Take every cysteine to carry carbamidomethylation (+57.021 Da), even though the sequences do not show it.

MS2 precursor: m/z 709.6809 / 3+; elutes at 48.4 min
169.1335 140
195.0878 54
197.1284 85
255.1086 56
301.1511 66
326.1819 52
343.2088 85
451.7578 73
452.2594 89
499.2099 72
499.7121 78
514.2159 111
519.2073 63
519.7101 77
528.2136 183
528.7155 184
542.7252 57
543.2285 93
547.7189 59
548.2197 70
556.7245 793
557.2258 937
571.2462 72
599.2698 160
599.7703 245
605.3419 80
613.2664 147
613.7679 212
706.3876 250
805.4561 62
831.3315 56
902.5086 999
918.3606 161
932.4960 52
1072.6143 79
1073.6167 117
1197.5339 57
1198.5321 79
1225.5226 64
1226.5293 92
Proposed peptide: DRPSDEMSHGIPVTYVPAR (0.99)
Mods: none
Chemical formula: C91H143N27O30S
Calculated monoisotopic mass: 2126.0215 Da
Mass error: -0.3 ppm
Bond coverage: 10 of 18
Species: Myxococcus xanthus
Order taken from the database: D1-D5, E6-M7, Y15-V16, P17-R19
Fragment annotation:
169.1335 140 internal PV-CO
195.0878 54 internal HG
197.1284 85 internal PV
255.1086 56 b2-NH3
301.1511 66 ?
326.1819 52 y3-NH3
343.2088 85 y3
451.7578 73 y8 2+
452.2594 89 ?
499.2099 72 ?
499.7121 78 ?
514.2159 111 ?
519.2073 63 b9-H2O 2+
519.7101 77 b9-H2O 2+ iso1
528.2136 183 b9 2+
528.7155 184 b9 2+ iso1
542.7252 57 ?
543.2285 93 ?
547.7189 59 b10-H2O 2+
548.2197 70 b10-H2O 2+ iso1
556.7245 793 b10 2+
557.2258 937 b10 2+ iso1
571.2462 72 b5
599.2698 160 ?
599.7703 245 ?
605.3419 80 y5
613.2664 147 b11 2+
613.7679 212 b11 2+ iso1
706.3876 250 y6
805.4561 62 y7
831.3315 56 b7
902.5086 999 y8
918.3606 161 b8
932.4960 52 ?
1072.6143 79 y10
1073.6167 117 ?
1197.5339 57 a11
1198.5321 79 a11 iso1
1225.5226 64 b11
1226.5293 92 b11 iso1

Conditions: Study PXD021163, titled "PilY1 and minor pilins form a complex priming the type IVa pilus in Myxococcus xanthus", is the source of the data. Taxonomy: Myxococcus xanthus DK 1622. Digestion of the proteins employed trypsin. Spectrometer: Q Exactive.